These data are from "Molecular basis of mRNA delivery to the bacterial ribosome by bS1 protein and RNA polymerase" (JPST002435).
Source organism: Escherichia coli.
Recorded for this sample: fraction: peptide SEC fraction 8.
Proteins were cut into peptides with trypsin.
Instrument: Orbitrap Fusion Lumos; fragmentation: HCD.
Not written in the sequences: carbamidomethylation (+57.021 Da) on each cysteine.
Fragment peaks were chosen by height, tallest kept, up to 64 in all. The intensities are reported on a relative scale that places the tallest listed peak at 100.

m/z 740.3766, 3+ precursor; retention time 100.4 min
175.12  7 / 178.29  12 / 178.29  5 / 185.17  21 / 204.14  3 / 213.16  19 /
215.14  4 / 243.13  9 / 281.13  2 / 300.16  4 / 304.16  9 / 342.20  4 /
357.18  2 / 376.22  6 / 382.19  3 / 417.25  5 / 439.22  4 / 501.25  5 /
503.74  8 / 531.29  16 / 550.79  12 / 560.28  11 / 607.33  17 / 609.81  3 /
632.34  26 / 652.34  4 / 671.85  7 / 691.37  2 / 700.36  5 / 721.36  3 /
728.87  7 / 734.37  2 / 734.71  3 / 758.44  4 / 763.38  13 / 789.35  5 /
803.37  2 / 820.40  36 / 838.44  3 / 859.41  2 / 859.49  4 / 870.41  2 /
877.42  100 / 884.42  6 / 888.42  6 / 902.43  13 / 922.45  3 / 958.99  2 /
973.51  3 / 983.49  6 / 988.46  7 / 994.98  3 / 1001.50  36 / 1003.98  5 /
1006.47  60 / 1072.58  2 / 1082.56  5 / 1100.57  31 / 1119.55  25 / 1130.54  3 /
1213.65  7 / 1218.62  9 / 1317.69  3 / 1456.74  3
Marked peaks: 877.42 is y8, 1006.47 is y9, 1001.50 is b8, 820.40 is y7, 1100.57 is b9, 632.34 is y5, 1119.55 is y10, 185.17 is a2, 213.16 is b2, 531.29 is y4, 763.38 is y6, 902.43 is b7, 560.28 is y10++, 304.16 is y2, 243.13 is internal IE, 1218.62 is y11, 503.74 is y9++, 175.12 is y1, 988.46 is y9-H2O, 1213.65 is b10, 884.42 is b7-H2O, 376.22 is b3, 983.49 is b8-H2O, 1003.98 is y17++, 1082.56 is b9-H2O, 417.25 is y3, 300.16 is internal IEG, 652.34 is b5, 439.22 is y8++, 215.14 is internal IE-CO, 342.20 is internal VIE, 734.71 is precursor-NH3+++, 1317.69 is y12, 973.51 is a8, 382.19 is y6++, 994.98 is y17-H2O++, 721.36 is b6-H2O, 1456.74 is b13, 609.81 is y11++, 922.45 is y16++, 859.41 is y8-H2O, 734.37 is precursor-H2O+++, 1072.58 is a9, 357.18 is internal NLE
Assignment: VLYFESYVVIEGGMTNLER - secure
Modifications: none
Molecular formula: C101H155N23O31S
Calculated monoisotopic mass: 2218.0980 Da
Protein's organism: Escherichia coli
Neutral mass: 2218.108 Da
Order taken from the database: V1-L2, F4-E5, S6-Y7